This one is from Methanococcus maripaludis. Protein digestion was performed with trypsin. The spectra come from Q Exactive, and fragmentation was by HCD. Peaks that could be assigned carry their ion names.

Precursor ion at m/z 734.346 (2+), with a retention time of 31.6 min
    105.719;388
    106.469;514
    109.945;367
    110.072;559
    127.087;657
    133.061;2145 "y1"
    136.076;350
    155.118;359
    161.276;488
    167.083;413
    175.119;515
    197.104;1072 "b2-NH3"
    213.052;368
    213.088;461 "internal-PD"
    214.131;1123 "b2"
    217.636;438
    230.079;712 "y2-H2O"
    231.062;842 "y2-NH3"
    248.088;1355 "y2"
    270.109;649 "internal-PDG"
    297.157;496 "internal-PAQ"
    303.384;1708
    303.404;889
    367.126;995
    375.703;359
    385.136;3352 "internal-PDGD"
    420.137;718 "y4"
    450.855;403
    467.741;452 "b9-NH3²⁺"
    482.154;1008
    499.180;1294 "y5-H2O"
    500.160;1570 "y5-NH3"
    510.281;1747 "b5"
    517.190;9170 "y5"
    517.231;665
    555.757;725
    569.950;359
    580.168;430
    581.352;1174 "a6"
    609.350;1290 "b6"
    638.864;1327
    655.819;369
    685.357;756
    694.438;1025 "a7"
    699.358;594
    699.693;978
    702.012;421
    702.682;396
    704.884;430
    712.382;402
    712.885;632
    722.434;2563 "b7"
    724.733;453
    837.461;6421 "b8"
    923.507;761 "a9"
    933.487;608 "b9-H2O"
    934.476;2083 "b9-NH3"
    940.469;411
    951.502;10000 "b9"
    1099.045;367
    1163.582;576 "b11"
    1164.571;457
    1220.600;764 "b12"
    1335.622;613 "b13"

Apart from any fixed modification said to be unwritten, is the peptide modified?
No reportable modification.

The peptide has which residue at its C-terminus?
Asparagine, i.e. N.

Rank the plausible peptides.
* GRPAQVLDNPDGDN - very high, 99%

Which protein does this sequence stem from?
CoB--CoM heterodisulfide reductase iron-sulfur subunit A (hdrA, A0A2L1C897), residues 455 to 468 (not unique: other genes encoding it, 3).

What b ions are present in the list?
b2, b5, b6, b7, b8, b9, b11, b12 and b13.